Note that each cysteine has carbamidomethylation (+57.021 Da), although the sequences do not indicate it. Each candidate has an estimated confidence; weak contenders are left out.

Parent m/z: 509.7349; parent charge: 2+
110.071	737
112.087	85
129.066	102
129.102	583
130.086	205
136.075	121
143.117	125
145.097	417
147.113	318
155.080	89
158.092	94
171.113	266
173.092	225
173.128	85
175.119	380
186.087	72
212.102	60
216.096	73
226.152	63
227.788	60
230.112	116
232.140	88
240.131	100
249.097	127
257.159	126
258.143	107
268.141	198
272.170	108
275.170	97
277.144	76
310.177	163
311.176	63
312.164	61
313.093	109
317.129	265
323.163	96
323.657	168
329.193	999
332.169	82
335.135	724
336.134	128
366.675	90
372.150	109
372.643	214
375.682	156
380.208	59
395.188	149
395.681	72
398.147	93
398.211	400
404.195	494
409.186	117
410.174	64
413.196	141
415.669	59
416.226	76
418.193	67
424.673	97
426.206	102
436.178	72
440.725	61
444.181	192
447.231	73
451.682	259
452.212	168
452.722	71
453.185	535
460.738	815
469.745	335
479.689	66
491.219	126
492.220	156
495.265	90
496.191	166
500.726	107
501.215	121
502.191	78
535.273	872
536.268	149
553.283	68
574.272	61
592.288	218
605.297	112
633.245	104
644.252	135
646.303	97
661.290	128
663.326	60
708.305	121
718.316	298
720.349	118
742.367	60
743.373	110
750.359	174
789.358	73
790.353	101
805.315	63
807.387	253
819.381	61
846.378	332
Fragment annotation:
147.113  y1 +K
436.178  y3 +CE
661.290  y5 +PQ
718.316  y6 +G
789.358  y7 +A
395.188  y7^2+
846.378  y8 +G
173.092  b2 +TA
230.112  b3 +G
129.102  y1-H2O
130.086  y1-NH3
258.143  y2-H2O
155.080  b2-H2O
212.102  b3-H2O
145.097  a2
500.726  prec-H2O^2+
501.215  prec-NH3^2+
Sequence: TAGAGPQCEK, probability 0.99
PTMs: only the fixed ones
Chemical formula: C40H67N13O16S
Monoisotopic mass: 1017.4549 Da
Precursor mass error: +0.3 ppm
Share of listed intensity explained: 19%
Bond coverage: 6 of 9
Protein match: Histone PARylation factor 1 (Hpf1, Q8CFE2)
Species: Mus musculus
Neutral mass: 1017.455 Da
Residues the ladder does not order: T1-A2, P6-Q7, C8-E9

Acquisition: Sampled organism(s): Mus musculus. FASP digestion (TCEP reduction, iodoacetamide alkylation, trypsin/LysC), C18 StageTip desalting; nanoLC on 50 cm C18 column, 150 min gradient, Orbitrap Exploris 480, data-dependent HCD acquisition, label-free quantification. Proteolysis: trypsin. Data were collected with HCD fragmentation on Orbitrap Exploris 480.